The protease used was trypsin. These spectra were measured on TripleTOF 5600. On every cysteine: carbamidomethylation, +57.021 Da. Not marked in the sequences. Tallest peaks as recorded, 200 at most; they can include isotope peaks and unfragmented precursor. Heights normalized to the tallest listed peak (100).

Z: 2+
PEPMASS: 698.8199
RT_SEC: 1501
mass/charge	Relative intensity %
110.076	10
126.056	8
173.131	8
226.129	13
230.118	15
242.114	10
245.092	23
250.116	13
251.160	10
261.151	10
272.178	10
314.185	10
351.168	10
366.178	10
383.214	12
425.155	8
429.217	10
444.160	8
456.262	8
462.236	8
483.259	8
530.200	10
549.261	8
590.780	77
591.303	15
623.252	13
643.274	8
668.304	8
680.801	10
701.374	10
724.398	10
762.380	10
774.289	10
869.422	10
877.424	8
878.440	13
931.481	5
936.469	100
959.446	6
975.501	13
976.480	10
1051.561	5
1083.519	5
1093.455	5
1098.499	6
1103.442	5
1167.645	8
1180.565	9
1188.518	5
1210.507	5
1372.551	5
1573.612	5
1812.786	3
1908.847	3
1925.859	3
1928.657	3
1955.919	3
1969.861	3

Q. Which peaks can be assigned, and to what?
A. 724.398 = y6; 936.469 = y8 +PD; 1083.519 = y9 +M[+15.9949]; 1180.565 = y10 +P; 590.780 = y10^2; 774.289 = b7; 1103.442 = b10 +SEL

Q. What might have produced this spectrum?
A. ESPM[+15.9949]PDTSELFK - 99%